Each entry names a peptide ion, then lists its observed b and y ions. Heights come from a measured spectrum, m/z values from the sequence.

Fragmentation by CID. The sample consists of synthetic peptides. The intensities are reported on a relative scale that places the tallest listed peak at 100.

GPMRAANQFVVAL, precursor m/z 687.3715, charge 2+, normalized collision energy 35
203.139 [1] [y2],
302.207 [5] [y3],
401.276 [2] [y4],
442.223 [4] [b4],
487.237 [3] [b9++],
513.260 [5] [b5],
536.771 [41] [b10++],
544.814 [1] [y10++],
548.344 [9] [y5],
584.297 [8] [b6],
586.306 [98] [b11++],
610.334 [1] [y11++],
621.824 [100] [b12++],
658.861 [11] [y12++],
676.403 [2] [y6],
698.340 [5] [b7],
790.446 [2] [y7],
826.399 [9] [b8],
973.467 [6] [b9],
1072.536 [36] [b10],
1171.604 [9] [b11]

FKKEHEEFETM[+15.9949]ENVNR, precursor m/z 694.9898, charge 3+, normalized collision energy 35
267.158 [3] [b4++],
276.171 [12] [b2],
289.162 [15] [y2],
335.687 [4] [b5++],
388.230 [18] [y3],
389.679 [8] [y6++],
400.208 [11] [b6++],
404.266 [3] [b3],
440.203 [12] [y7++],
464.730 [32] [b7++],
502.273 [49] [y4],
504.724 [4] [y8++],
533.308 [10] [b4],
538.264 [26] [b8++],
578.259 [10] [y9++],
602.785 [100] [b9++],
631.316 [77] [y5],
642.780 [5] [y10++],
653.309 [64] [b10++],
670.367 [23] [b5],
707.301 [4] [y11++],
726.827 [38] [b11++],
775.831 [25] [y12++],
778.351 [47] [y6],
791.348 [34] [b12++],
799.410 [19] [b6],
840.352 [12] [y13++],
848.370 [18] [b13++],
879.399 [70] [y7],
897.904 [26] [b14++],
904.399 [77] [y14++],
928.452 [21] [b7],
954.925 [18] [b15++],
968.447 [5] [y15++],
1008.441 [23] [y8],
1075.521 [11] [b8],
1155.510 [15] [y9],
1204.563 [19] [b9],
1284.552 [4] [y10],
1305.611 [4] [b10]

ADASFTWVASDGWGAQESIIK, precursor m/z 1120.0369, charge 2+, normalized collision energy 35
373.281 [2] [y3],
460.313 [16] [y4],
492.209 [5] [b5],
589.356 [10] [y5],
593.257 [2] [b6],
645.820 [1] [y12++],
717.414 [17] [y6],
730.873 [2] [y14++],
779.336 [9] [b7],
788.451 [17] [y7],
845.473 [97] [y8],
878.404 [18] [b8],
947.970 [7] [y17++],
949.441 [21] [b9],
1031.552 [21] [y9],
1036.473 [19] [b10],
1084.518 [3] [y20++],
1088.573 [57] [y10],
1151.500 [14] [b11],
1203.600 [40] [y11],
1208.522 [7] [b12],
1290.632 [95] [y12],
1361.670 [100] [y13],
1394.601 [32] [b13],
1451.623 [11] [b14],
1460.738 [62] [y14],
1522.660 [7] [b15],
1646.817 [17] [y15],
1650.718 [11] [b16],
1747.865 [8] [y16],
1779.761 [16] [b17],
1866.793 [5] [b18],
1894.933 [2] [y17],
1979.877 [6] [b19],
1981.965 [2] [y18]

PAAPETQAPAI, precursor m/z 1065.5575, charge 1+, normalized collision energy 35
371.229 [2] [y4],
466.230 [9] [b5],
499.287 [4] [y5],
567.277 [7] [b6],
600.335 [3] [y6],
695.336 [27] [b7],
766.373 [100] [b8],
826.430 [50] [y8],
863.426 [4] [b9],
897.468 [18] [y9],
934.463 [16] [b10]

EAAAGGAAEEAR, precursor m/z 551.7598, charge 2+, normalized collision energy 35
175.119 [4] [y1],
201.087 [4] [b2],
246.156 [9] [y2],
272.124 [10] [b3],
343.161 [8] [b4],
375.199 [18] [y3],
380.683 [3] [y8++],
400.183 [6] [b5],
416.201 [16] [y9++],
451.720 [27] [y10++],
457.204 [5] [b6],
487.239 [82] [y11++],
504.241 [35] [y4],
528.241 [12] [b7],
575.278 [58] [y5],
599.278 [7] [b8],
646.315 [21] [y6],
703.337 [43] [y7],
728.321 [6] [b9],
760.358 [100] [y8],
831.396 [26] [y9],
857.364 [5] [b10],
902.433 [11] [y10],
928.401 [4] [b11]

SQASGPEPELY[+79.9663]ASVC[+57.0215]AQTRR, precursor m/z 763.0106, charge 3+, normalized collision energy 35
216.098 [3] [b2],
287.135 [11] [b3],
374.167 [6] [b4],
396.201 [5] [y6++],
431.188 [6] [b5],
432.268 [1] [y3],
528.241 [1] [b6],
631.363 [6] [y5],
646.284 [2] [y10++],
657.284 [6] [b7],
702.826 [3] [y11++],
754.337 [2] [b8],
767.348 [1] [y12++],
815.874 [34] [y13++],
880.395 [15] [y14++],
928.922 [63] [y15++],
957.432 [52] [y16++],
977.495 [1] [y8],
996.463 [1] [b10],
1000.948 [73] [y17++],
1036.467 [100] [y18++]

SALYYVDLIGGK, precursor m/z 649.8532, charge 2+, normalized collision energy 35
204.134 [2] [y2],
261.156 [22] [y3],
272.160 [26] [b3],
374.240 [10] [y4],
435.224 [25] [b4],
487.324 [9] [y5],
514.277 [4] [y9++],
570.819 [55] [y10++],
598.287 [24] [b5],
602.351 [33] [y6],
697.356 [17] [b6],
701.419 [48] [y7],
812.383 [5] [b7],
864.483 [100] [y8],
925.467 [10] [b8],
1027.546 [60] [y9],
1038.551 [25] [b9],
1095.572 [8] [b10],
1140.630 [12] [y10]

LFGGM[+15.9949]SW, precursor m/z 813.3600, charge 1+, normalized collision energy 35
292.129 [11] [y2],
375.203 [14] [b4],
439.165 [21] [y3],
496.186 [10] [y4],
522.238 [78] [b5],
553.208 [100] [y5],
609.270 [68] [b6],
700.276 [53] [y6]

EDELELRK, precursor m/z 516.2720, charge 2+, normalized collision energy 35
147.113 [2] [y1],
245.077 [5] [b2],
303.214 [10] [y2],
329.716 [12] [y5++],
374.119 [9] [b3],
394.237 [100] [y6++],
416.298 [36] [y3],
443.219 [3] [b7++],
451.751 [33] [y7++],
487.203 [3] [b4],
545.341 [37] [y4],
616.246 [5] [b5],
658.425 [26] [y5],
729.330 [1] [b6],
787.467 [14] [y6],
885.431 [21] [b7],
902.494 [1] [y7]

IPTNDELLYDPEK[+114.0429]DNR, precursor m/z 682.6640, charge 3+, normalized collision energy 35
211.144 [1] [b2],
289.162 [27] [y2],
323.667 [2] [y4++],
404.189 [7] [y3],
436.715 [100] [y6++],
494.228 [16] [y7++],
541.262 [2] [b5],
575.760 [15] [y8++],
632.302 [4] [y9++],
646.327 [13] [y4],
670.304 [8] [b6],
753.365 [2] [y11++],
775.369 [7] [y5],
783.388 [18] [b7],
810.879 [4] [y12++],
867.900 [5] [y13++],
872.422 [45] [y6],
879.415 [19] [b14++],
896.472 [25] [b8],
918.424 [11] [y14++],
966.950 [20] [y15++],
987.449 [15] [y7],
1059.536 [6] [b9],
1150.512 [7] [y8],
1174.563 [31] [b10],
1263.596 [1] [y9]

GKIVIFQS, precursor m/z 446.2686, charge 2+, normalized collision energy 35
186.124 [8] [b2],
234.108 [13] [y2],
299.208 [7] [b3],
329.718 [1] [b6++],
381.177 [95] [y3],
393.747 [30] [b7++],
398.276 [82] [b4],
417.758 [4] [y7++],
494.261 [73] [y4],
511.360 [100] [b5],
593.329 [7] [y5],
658.429 [23] [b6],
706.413 [11] [y6],
786.487 [25] [b7]

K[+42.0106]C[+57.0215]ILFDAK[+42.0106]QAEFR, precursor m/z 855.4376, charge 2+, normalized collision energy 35
322.187 [17] [y2],
331.143 [14] [b2],
444.228 [36] [b3],
451.230 [16] [y3],
522.267 [24] [y4],
557.312 [21] [b4],
633.828 [3] [y10++],
650.326 [33] [y5],
704.380 [19] [b5],
770.385 [1] [y12++],
819.407 [16] [b6],
820.431 [31] [y6],
890.444 [8] [b7],
891.468 [35] [y7],
1006.495 [81] [y8],
1060.550 [17] [b8],
1153.564 [100] [y9],
1188.608 [15] [b9],
1259.645 [15] [b10],
1266.648 [63] [y10],
1379.732 [30] [y11],
1388.688 [15] [b11],
1535.756 [7] [b12],
1539.762 [2] [y12]